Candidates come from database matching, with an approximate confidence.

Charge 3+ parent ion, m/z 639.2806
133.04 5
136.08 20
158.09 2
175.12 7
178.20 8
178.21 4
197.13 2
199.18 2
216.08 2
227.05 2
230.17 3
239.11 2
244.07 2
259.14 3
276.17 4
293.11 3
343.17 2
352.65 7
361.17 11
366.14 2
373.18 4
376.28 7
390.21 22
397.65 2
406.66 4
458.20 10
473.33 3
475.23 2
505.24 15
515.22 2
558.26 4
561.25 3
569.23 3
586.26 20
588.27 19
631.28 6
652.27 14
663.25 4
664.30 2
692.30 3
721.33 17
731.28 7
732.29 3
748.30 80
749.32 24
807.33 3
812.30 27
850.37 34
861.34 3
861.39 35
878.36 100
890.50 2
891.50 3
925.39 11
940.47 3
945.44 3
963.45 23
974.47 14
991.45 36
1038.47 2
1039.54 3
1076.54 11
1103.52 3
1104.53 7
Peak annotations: 133.04 = imm. C(cam), 136.08 = imm. Y, 158.09 = y1-NH3, 175.12 = y1, 259.14 = y2-NH3, 276.17 = y2, 293.11 = internal YE, 343.17 = b3, 373.18 = y3-NH3, 390.21 = y3, 397.65 = y6-H2O++, 406.66 = y6++, 458.20 = b4, 505.24 = y4, 515.22 = internal DRDQ, 558.26 = a5, 569.23 = b5-NH3, 586.26 = b5, 588.27 = y5-CH4SO, 652.27 = y5, 721.33 = a6, 732.29 = b6-NH3, 748.30 = y6-CH4SO, 749.32 = b6, 812.30 = y6, 850.37 = a7, 861.34 = b7-NH3, 861.39 = y7-CH4SO, 878.36 = b7, 925.39 = y7, 963.45 = a8, 974.47 = y8-CH4SO, 991.45 = b8, 1038.47 = y8, 1076.54 = a9, 1103.52 = y9-CH4SO, 1104.53 = b9
First choice: ADRDQYELLC(cam)M(ox)DNTR
Confidence in the match: very strong
PTMs: carbamidomethylation on C10 and oxidation on M11 | Calculated monoisotopic mass: 1914.8200 Da | Share of listed intensity explained: 85% | Backbone bonds with an ion: 12 of 14 | Protein's organism: Mus musculus | Neutral mass: 1914.820 Da | Order not fixed by the main ion series: A1-R3

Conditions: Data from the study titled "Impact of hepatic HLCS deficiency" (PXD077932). Organism: Mus musculus. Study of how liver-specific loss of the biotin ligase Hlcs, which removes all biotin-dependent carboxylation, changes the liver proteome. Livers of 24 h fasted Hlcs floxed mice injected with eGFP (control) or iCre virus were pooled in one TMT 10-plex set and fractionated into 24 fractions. Sample conditions: run type: fraction series; material: liver; genotype: Hlcs floxed; time: 24 h fasted; tmt mix: eGFP-injected control and iCre-injected Hlcs liver knockout; fraction: 24. Protease for the digest: trypsin. Recorded with HCD fragmentation (instrument: Orbitrap Fusion Lumos).